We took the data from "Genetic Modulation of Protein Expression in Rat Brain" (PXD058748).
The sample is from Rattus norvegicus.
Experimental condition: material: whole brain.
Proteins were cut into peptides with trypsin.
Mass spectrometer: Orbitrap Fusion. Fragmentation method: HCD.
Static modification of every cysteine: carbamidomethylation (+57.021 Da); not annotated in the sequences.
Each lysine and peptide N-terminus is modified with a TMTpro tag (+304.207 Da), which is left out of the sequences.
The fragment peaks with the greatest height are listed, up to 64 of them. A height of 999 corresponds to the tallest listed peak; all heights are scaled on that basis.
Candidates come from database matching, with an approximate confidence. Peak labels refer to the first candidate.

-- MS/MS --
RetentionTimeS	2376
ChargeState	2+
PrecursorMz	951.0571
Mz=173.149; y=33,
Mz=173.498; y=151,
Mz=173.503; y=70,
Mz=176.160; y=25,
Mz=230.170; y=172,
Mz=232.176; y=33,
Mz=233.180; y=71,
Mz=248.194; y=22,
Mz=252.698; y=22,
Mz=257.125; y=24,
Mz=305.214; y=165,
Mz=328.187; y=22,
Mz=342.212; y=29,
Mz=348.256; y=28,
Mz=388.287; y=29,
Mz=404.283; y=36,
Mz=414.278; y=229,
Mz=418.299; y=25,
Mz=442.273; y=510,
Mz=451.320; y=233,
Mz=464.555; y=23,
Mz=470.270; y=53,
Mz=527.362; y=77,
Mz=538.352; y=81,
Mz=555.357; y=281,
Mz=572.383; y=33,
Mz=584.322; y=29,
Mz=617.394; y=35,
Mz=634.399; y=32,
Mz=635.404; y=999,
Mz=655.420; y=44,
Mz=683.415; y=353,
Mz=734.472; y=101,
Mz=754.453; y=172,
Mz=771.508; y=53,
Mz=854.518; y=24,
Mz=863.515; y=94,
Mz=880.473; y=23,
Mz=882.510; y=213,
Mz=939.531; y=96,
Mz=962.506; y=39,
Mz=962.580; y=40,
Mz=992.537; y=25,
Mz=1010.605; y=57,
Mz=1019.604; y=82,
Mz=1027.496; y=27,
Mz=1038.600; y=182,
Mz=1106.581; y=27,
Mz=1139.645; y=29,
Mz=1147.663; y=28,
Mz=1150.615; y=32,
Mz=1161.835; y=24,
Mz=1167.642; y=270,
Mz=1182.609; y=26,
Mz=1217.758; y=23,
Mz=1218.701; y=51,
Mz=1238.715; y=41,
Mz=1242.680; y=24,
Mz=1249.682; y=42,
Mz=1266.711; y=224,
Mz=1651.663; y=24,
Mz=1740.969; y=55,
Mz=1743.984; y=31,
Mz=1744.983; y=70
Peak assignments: y1 +K at 451.32, y2 +S at 538.35, y3 +P at 635.40, y4 +V at 734.47, y5 +E at 863.52, y6 +V at 962.58, y7 +G at 1019.60, y8 +Q at 1147.66, y9 +A at 1218.70, b1 +H at 442.27, b2 +L at 555.36, b3 +Q at 683.42, b4 +A at 754.45, b5 +Q at 882.51, b6 +G at 939.53, b6^2+ at 470.27, b7 +V at 1038.60, b8 +E at 1167.64, b8^2+ at 584.32, b9 +V at 1266.71, y3-18 at 617.39, b8-17 at 1150.62, b9-17 at 1249.68, a1 at 414.28, a2 at 527.36, a3 at 655.42, a5 at 854.52, a7 at 1010.61, a8 at 1139.65, a9 at 1238.72, internal-AQG at 257.13, internal-VEV at 328.19, cleaved tag at 305.21
Assignment: HLQAQGVEVPSK, probability 99%
Chemical formula: C72[13C]14H143N19[15N]4O24; Observed mass: 1900.100 Da; Residues whose order the peaks leave open: none